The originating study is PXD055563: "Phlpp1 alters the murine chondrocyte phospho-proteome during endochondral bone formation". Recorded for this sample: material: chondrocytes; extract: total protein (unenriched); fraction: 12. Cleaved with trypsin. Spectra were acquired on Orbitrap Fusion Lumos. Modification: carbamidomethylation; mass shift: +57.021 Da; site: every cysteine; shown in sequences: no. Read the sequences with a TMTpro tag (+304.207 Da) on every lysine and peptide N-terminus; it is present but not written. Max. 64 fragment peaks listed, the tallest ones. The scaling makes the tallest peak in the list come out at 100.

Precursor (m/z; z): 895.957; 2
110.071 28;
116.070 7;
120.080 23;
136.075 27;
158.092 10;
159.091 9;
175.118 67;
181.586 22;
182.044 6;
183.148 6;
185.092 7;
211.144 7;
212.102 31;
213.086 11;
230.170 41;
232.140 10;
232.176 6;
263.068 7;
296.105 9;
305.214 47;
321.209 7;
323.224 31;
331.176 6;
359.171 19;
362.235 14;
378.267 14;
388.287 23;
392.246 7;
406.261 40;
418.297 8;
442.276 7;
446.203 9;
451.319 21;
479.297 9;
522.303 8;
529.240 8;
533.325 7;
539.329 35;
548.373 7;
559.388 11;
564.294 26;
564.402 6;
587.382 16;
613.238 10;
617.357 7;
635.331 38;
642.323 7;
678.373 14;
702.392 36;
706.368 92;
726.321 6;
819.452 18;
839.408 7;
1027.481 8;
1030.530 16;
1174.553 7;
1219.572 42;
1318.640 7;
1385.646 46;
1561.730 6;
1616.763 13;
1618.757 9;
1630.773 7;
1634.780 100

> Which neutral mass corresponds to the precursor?
1789.899 Da = 2 × (m/z − 1.00728).

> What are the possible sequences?
TPNFSTLLCYDR - 99%

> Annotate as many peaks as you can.
imm. F 120.080; imm. Y 136.075; y1-NH3 158.092; y1 175.118; whole tag 305.214; PNF internal 359.171; a1 378.267; b1 406.261; PNFS internal 446.203; y4 613.238; b3 617.357; y5 726.321; y6 839.408; y8 1027.481; y9 1174.553; y11 1385.646

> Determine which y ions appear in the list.
y1, y4, y5, y6, y8, y9 and y11.

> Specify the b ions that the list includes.
b1 and b3.